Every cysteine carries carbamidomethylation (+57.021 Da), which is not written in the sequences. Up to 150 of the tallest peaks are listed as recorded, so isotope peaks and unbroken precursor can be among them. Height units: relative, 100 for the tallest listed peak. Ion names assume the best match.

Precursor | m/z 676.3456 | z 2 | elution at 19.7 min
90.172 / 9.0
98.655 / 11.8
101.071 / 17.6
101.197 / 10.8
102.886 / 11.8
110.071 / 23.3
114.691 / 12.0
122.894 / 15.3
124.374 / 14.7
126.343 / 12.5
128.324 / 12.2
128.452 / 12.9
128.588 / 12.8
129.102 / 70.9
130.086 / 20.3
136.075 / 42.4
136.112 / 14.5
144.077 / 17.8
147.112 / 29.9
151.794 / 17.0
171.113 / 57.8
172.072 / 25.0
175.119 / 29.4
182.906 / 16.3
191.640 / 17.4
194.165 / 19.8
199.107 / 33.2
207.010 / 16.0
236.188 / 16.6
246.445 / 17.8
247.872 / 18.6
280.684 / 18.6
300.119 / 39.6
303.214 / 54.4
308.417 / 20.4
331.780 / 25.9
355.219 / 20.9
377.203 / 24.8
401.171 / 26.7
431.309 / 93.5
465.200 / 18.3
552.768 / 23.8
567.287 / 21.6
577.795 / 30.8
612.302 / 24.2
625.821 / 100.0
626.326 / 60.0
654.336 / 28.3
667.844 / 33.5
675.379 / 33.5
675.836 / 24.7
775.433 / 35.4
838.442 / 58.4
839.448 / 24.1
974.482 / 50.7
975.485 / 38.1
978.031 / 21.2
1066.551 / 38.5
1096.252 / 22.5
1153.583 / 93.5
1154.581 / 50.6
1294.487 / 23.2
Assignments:
129.102  y1-H2O
130.086  y1-NH3
136.075  immonium Y
147.112  y1
171.113  a2
199.107  b2
300.119  internal PSD
303.214  y2
401.171  b4
431.309  y3
625.821  y10²⁺
626.326  y10²⁺ iso1
838.442  y6
839.448  y6 iso1
1066.551  y8
1153.583  y9
1154.581  y9 iso1
Proposed peptide: TPSDLYEDKRK
Match confidence: 0.99
PTMs: none
Chemical formula: C58H94N16O21
Calculated monoisotopic mass: 1350.6779 Da
Precursor mass error: -1.0 ppm
Explained intensity: 49%
Backbone bonds with an ion: 8 of 10

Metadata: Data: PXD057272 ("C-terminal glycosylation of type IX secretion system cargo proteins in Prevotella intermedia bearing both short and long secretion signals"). Taxon: Prevotella intermedia ATCC 25611 = DSM 20706. The study characterises C-terminal glycosylation and signal cleavage of type IX secretion system cargo proteins in Prevotella intermedia, which carry short or long C-terminal signal domains. Membrane and outer membrane vesicle fractions were partially deglycosylated, separated by SDS-PAGE into gel segments and analysed by LC-MS/MS; culture fluid proteins below 10 kDa were analysed to locate cleavage sites. Sample conditions: strain: ATCC 25611; medium: brain-heart infusion and tryptic soy broth with hemin, vitamin K and cysteine; time: 24 h growth. Cleaved with trypsin. Instrument of acquisition: Orbitrap Fusion Lumos.